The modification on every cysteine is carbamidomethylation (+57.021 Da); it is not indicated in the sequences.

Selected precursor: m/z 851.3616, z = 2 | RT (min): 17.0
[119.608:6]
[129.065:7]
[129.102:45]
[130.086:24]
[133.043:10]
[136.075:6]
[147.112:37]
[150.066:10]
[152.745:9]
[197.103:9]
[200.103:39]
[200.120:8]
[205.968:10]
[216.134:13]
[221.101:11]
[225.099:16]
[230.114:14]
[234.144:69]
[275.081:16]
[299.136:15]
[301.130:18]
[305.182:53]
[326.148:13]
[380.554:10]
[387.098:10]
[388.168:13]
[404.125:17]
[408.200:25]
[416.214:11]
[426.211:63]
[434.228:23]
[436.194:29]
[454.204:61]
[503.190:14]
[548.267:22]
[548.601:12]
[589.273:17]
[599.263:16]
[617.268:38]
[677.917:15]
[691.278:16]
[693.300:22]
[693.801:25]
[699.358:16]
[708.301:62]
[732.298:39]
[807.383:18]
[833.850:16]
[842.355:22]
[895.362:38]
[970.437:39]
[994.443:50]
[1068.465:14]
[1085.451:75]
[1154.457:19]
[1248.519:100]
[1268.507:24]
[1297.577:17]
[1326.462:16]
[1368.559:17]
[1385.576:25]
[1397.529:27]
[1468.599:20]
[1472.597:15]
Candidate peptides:
- GATSHYDYVCNEASK (0.99)
Share of listed intensity explained: 83%
Bond coverage: 13 of 14
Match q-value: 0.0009
Protein match: 6,7-dimethyl-8-ribityllumazine synthase (ribH, E6MEE5)
Location: 84-98
Protein's organism: Pseudoramibacter alactolyticus
Order taken from the database: G1-A2
Fragment annotation: b2 (129.065), y1-H2O (129.102), y1-NH3 (130.086), C(cam) immonium (133.043), Y immonium (136.075), y1 (147.112), int(SH-CO) (197.103), y2-H2O (216.134), int(SH) (225.099), b3 (230.114), y2 (234.144), int(CN) (275.081), b4-H2O (299.136), int(HY) (301.130), y3 (305.182), int(TSH) (326.148), int(CNE) (404.125), y4-H2O (416.214), a5 (426.211), y4 (434.228), b5-H2O (436.194), b5 (454.204), int(SHYD) (503.190), y5 (548.267), a6 (589.273), b6-H2O (599.263), b6 (617.268), y6-NH3 (691.278), y11^2 (693.300), y11^2+i (693.801), y6 (708.301), b7 (732.298), p-H2O^2 (842.355), b8 (895.362), y8 (970.437), b9 (994.443), y9 (1085.451), b10 (1154.457), y10 (1248.519), b11 (1268.507), y11-NH3 (1368.559), y11 (1385.576), b12 (1397.529), b13 (1468.599), y12 (1472.597)

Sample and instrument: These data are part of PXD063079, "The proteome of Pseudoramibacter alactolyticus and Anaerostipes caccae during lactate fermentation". Organisms in this study: Anaerostipes caccae and Pseudoramibacter alactolyticus. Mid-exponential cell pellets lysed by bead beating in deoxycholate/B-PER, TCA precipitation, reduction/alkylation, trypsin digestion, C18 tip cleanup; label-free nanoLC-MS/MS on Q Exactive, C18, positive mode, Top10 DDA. Conditions of this sample: material: cells; time: mid-exponential phase. The peptides result from digestion with trypsin. Acquisition: HCD on Q Exactive.